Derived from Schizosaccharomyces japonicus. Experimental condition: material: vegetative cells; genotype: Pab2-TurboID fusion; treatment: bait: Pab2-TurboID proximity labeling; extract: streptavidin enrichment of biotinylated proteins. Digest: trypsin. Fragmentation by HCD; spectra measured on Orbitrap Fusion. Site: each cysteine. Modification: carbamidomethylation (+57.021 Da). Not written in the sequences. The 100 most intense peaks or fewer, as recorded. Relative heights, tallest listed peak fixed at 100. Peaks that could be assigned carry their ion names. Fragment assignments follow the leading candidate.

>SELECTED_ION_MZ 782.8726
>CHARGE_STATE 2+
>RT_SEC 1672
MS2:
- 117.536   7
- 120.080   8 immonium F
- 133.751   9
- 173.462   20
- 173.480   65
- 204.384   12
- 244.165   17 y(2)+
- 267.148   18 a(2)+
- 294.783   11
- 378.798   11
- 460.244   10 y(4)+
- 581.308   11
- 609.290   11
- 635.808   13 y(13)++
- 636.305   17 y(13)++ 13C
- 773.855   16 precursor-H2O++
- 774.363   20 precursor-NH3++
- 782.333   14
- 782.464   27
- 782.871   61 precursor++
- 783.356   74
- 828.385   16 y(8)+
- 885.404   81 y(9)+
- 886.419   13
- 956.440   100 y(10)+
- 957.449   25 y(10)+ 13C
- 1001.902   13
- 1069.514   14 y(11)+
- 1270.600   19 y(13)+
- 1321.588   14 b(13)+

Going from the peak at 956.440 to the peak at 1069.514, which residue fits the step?
The residue mass of leucine or isoleucine (L/I) is 113.084, which matches the gap of 113.074.

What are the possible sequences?
FFSNLAGSGSHSEPK
Assignment confidence: 0.99
Competing matches: none